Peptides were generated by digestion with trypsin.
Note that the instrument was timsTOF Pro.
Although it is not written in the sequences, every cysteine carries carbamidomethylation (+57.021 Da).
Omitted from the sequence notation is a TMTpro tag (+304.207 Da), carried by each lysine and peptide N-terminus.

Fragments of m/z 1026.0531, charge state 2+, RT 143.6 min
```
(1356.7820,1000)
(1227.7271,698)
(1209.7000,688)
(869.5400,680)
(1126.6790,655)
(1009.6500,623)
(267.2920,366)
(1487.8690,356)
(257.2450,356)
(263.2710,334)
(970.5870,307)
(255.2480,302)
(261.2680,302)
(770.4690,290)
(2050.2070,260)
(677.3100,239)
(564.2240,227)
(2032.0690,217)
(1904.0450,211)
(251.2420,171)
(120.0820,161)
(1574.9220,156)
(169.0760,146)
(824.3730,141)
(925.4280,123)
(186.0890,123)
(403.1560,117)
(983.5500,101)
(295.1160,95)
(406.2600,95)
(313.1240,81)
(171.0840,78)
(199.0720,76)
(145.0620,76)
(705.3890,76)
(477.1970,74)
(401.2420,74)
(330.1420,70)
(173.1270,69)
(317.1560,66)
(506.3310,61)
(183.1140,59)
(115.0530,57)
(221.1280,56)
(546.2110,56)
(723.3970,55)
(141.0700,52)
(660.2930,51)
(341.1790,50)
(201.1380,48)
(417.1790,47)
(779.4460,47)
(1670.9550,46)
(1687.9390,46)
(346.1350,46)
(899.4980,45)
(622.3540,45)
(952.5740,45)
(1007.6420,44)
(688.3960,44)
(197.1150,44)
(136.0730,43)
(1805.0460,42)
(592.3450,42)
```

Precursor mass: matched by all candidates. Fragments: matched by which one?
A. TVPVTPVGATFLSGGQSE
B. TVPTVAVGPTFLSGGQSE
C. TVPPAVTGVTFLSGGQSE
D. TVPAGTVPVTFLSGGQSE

Answer C: TVPPAVTGVTFLSGGQSE.

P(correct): 99%
Peak labels: {"immonium F": 120.0820, "int SG": 145.0620, "int GQ": 186.0890, "int SGGQ": 330.1420, "b1": 406.2600, "y5": 477.1970, "y6-H2O": 546.2110, "y6": 564.2240, "y7-NH3": 660.2930, "y7": 677.3100, "b5": 770.4690, "y8": 824.3730, "b6": 869.5400, "y9": 925.4280, "b7-H2O": 952.5740, "b7": 970.5870, "b9": 1126.6790, "b10-H2O": 1209.7000, "b10": 1227.7271, "b11-H2O": 1356.7820, "b12": 1487.8690, "b13": 1574.9220, "b15-H2O": 1670.9550, "b17": 1904.0450}